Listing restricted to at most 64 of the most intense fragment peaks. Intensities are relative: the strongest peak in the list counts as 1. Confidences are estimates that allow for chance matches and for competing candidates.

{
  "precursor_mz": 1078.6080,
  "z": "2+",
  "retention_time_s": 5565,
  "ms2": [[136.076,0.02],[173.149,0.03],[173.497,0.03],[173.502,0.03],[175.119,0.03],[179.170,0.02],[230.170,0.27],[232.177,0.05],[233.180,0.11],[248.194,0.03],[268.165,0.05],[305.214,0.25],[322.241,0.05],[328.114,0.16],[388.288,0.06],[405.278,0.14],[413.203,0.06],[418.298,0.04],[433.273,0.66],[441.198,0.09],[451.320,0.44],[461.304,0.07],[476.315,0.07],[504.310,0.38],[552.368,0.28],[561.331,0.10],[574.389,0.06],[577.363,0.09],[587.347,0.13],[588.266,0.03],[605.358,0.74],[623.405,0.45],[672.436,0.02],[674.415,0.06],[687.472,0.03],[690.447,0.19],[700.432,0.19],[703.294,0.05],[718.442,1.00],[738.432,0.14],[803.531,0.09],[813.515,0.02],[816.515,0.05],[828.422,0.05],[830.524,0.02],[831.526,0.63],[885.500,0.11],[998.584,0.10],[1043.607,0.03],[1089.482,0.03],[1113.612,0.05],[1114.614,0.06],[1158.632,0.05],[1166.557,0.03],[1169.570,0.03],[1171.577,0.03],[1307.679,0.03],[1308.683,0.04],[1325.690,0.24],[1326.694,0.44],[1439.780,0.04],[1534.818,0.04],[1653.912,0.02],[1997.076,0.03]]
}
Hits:
1. (tmtpro)-QATLIPDDIFDATK(tmtpro) (0.99)
Modified residues: a TMTpro tag on the N-terminus and a TMTpro tag on K14 | Molecular formula: C85[13C]14H160N18[15N]4O30 | Theoretical neutral mass: 2155.2022 Da | Matched intensity: 77% | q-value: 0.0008 | From protein: Leucine rich repeat containing 40 (Lrrc40, A0A8I6GL58) | Position in protein: 410-423 | Species: Rattus norvegicus | Precursor neutral mass: 2155.201 Da | Residues whose order the peaks leave open: P6-D7
Matched peaks: 451.320 is y1 | 552.368 is y2 | 623.405 is y3 | 738.432 is y4 | 885.500 is y5 | 998.584 is y6 | 1113.612 is y7 | 1325.690 is y9 | 433.273 is b1 | 504.310 is b2 | 605.358 is b3 | 718.442 is b4 | 831.526 is b5 | 1043.607 is b7 | 1158.632 is b8 | 1307.679 is y9-H2O | 587.347 is b3-H2O | 700.432 is b4-H2O | 813.515 is b5-H2O | 405.278 is a1 | 476.315 is a2 | 577.363 is a3 | 690.447 is a4 | 803.531 is a5 | 328.114 is internal-PDD | 441.198 is internal-IPDD | 588.266 is internal-PDDIF | 703.294 is internal-PDDIFD | 305.214 is intact tag | 1114.614 is y7 M+1 | 1308.683 is y9-H2O M+1

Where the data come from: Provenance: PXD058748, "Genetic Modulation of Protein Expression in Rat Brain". The sample material stems from Rattus norvegicus. Conditions of this sample: material: whole brain. The digesting enzyme was trypsin. For these measurements the instrument was Orbitrap Fusion and fragmentation was done by HCD.